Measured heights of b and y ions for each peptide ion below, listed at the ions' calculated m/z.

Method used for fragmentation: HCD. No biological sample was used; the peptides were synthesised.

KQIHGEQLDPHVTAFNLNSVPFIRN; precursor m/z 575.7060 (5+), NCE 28
133.061 233 y1
323.687 327 y5^2+
402.246 28 y3
411.217 42 b7^2+
428.555 17 b11^3+
467.759 22 b8^2+
495.260 24 b13^3+
507.304 28 b4
518.939 60 b14^3+
525.272 470 b9^2+
549.314 69 y4
567.962 36 b15^3+
605.976 239 b16^3+
642.328 52 b11^2+
646.367 999 y5
681.685 24 b18^3+
710.696 60 b19^3+
742.386 33 b13^2+
745.436 43 y6
777.905 60 b14^2+
821.426 29 b7
832.468 46 y7
851.439 150 b15^2+
908.460 293 b16^2+
965.003 71 b17^2+
1049.537 86 b9

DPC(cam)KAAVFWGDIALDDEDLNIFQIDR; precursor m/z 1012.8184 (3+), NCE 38
175.119 999 y1
213.087 81 b2
290.146 307 y2
373.118 237 b3
403.230 287 y3
445.215 31 b8^2+
453.246 26 y7^2+
501.213 161 b4
531.289 382 y4
538.255 39 b9^2+
566.766 68 b10^2+
572.250 209 b5
624.279 84 b11^2+
643.287 298 b6
678.357 756 y5
742.355 408 b7
791.441 270 y6
803.391 23 y13^2+
889.424 307 b8
905.484 436 y7
1018.568 428 y8
1075.503 51 b9
1132.524 79 b10
1133.595 253 y9
1247.551 125 b11
1262.638 179 y10
1360.635 41 b12
1377.664 182 y11
1431.668 20 b25^2+
1431.673 20 b13
1492.691 219 y12
1605.776 119 y13
1676.813 75 y14

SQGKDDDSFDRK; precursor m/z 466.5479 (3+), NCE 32
147.113 353 y1
152.111 200 y2^2+
216.098 366 b2
283.158 124 y4^2+
303.214 437 y2
326.674 564 y5^2+
384.188 136 y6^2+
418.241 584 y3
499.215 118 y8^2+
563.262 221 y9^2+
565.309 615 y4
591.773 999 y10^2+
652.341 543 y5
746.295 102 b7
767.368 311 y6
882.395 120 y7
997.422 321 y8

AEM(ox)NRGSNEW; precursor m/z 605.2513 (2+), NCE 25
201.087 167 b2
205.097 616 y1
334.140 98 y2
348.122 47 b3
381.664 12 b7^2+
438.685 110 b8^2+
448.183 41 y3
503.206 540 b9^2+
505.211 98 y8^2+
535.215 20 y4
569.733 61 y9^2+
592.236 26 y5
618.266 128 b5
675.288 64 b6
748.337 30 y6
762.320 174 b7
862.380 134 y7
876.363 385 b8
1005.405 999 b9
1009.416 231 y8

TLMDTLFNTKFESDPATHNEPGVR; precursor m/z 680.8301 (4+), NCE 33
175.119 192 y1
215.139 459 b2
404.707 136 y7^2+
428.262 208 y4
455.230 140 y8^2+
539.275 999 y10^2+
557.304 93 y5
671.347 244 y6
675.338 41 b6
682.661 92 y18^3+
720.355 66 y19^3+
754.038 95 y20^3+
778.360 116 y14^2+
792.380 195 y21^3+
808.406 192 y7
822.407 55 b7
836.060 255 y22^3+
842.408 138 y15^2+
892.932 63 y16^2+
909.454 75 y8
949.953 95 y17^2+
1023.487 96 y18^2+
1077.544 140 y10

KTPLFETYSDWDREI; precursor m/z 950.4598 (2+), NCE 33
230.150 245 b2
417.246 695 y3
532.273 149 y4
587.355 57 b5
718.352 999 y5
833.379 217 y6
835.888 430 y13^2+
886.412 128 y14^2+
920.411 596 y7
1083.474 630 y8
1184.522 713 y9
1313.564 517 y10
1460.633 582 y11

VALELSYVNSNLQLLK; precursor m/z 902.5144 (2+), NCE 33
147.113 468 y1
171.113 757 b2
260.197 258 y2
284.197 725 b3
413.239 751 b4
501.340 277 y4
929.541 967 y8
1028.610 555 y9
1191.673 440 y10
1278.705 999 y11
1391.789 370 y12
1520.832 227 y13

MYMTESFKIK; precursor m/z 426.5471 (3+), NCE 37
147.113 782 y1
260.197 708 y2
295.111 609 b2
311.700 50 y5^2+
388.292 779 y3
426.152 37 b3
535.360 416 y4
622.392 999 y5
751.435 491 y6
852.483 946 y7
983.523 145 y8

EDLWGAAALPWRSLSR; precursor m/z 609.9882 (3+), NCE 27
245.077 123 b2
358.161 79 b3
375.235 6 y3
451.254 59 y7^2+
507.796 37 y8^2+
543.314 70 y9^2+
544.240 34 b4
578.833 164 y10^2+
601.262 7 b5
614.352 145 y11^2+
642.862 999 y12^2+
735.902 424 y13^2+
792.444 79 y14^2+
849.957 21 y15^2+

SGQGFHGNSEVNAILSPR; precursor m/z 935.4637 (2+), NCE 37
145.061 53 b2
175.119 218 y1
272.172 185 y2
273.119 56 b3
330.141 194 b4
359.204 185 y3
472.288 152 y4
477.209 41 b5
585.372 93 y5
614.268 148 b6
643.281 35 b13^2+
656.409 68 y6
671.290 60 b7
697.363 354 y13^2+
770.452 190 y7
869.520 149 y8
998.563 116 y9
1085.595 233 y10
1100.476 37 b11
1199.638 226 y11
1256.659 999 y12
1393.718 242 y13

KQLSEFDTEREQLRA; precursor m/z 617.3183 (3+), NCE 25
257.161 33 b2
370.245 46 b3
386.725 21 y6^2+
487.299 22 y4
501.770 339 y8^2+
559.283 18 y9^2+
586.320 35 b5
617.807 79 b10^2+
632.818 125 y10^2+
697.339 33 y11^2+
740.855 335 y12^2+
797.397 963 y13^2+
848.415 63 b7
861.426 999 y14^2+

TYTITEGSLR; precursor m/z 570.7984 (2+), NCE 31
175.119 45 y1
265.118 315 b2
288.203 9 y2
331.677 10 y6^2+
366.166 133 b3
375.235 17 y3
388.219 5 y7^2+
432.257 196 y4
438.743 3 y8^2+
479.250 7 b4
561.299 160 y5
580.298 4 b5
662.347 773 y6
775.431 349 y7
876.479 999 y8
1039.542 17 y9

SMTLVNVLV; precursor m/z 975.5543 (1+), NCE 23
433.212 159 b4
532.280 126 b5
646.323 246 b6
745.391 999 b7
858.475 442 b8